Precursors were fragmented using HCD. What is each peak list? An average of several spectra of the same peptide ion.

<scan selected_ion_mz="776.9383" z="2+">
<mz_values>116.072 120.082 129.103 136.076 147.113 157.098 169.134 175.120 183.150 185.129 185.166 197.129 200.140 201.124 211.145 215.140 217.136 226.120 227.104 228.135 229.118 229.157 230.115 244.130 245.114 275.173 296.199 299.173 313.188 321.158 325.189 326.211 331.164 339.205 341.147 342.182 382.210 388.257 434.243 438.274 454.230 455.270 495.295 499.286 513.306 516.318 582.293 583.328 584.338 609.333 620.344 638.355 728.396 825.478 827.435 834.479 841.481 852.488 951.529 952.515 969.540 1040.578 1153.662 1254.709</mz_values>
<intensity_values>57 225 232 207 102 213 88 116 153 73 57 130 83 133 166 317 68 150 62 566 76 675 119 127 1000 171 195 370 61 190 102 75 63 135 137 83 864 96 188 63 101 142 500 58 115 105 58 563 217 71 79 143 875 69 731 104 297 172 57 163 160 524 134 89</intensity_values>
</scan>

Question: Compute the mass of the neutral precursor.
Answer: 1551.862 Da; that is (m/z − 1.00728) times 2.

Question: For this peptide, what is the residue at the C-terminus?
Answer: K, lysine.

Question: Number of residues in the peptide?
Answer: The peptide is 15 residues long.

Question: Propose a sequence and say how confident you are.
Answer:
1. [+43.0058]-LAATIAQLPDQIGAK [secure, 99%]

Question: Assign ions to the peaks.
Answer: 728.396 = y7+, 382.210 = b4-H2O+, 228.135 = b2+, 1040.578 = y10+, 495.295 = b5-H2O+, 299.173 = b3+, 215.140 = internal TI, 841.481 = y8+, 129.103 = a1+, 584.338 = b6+, 157.098 = b1+, 275.173 = y3+, 211.145 = internal LP, 952.515 = y9-NH3+, 969.540 = y9+, 183.150 = internal LP-CO, 226.120 = internal AAT-H2O, 341.147 = internal PDQ, 339.205 = internal QLP, 1153.662 = y11+, 201.124 = y2-NH3+, 197.129 = internal TI-H2O, 244.130 = internal AAT, 513.306 = b5+, 516.318 = y5+, 147.113 = y1+, 454.230 = internal QLPD, 388.257 = y4+, 1254.709 = y12+, 200.140 = a2+, 185.129 = internal IA, 825.478 = b8+, 313.188 = internal IAQ, 499.286 = y5-NH3+, 582.293 = internal PDQIGA, 951.529 = y9-H2O+

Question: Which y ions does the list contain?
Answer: y1, y3, y4, y5, y7, y8, y9, y10, y11 and y12.

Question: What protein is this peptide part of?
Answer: Ribose import binding protein RbsB (rbsB, P02925), residues 254 to 268.

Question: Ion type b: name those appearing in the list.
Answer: b1, b2, b3, b5, b6 and b8.

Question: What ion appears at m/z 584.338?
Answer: Identity of m/z 584.338: b6+ - the first 6 residues (LAATIA), charge 1+.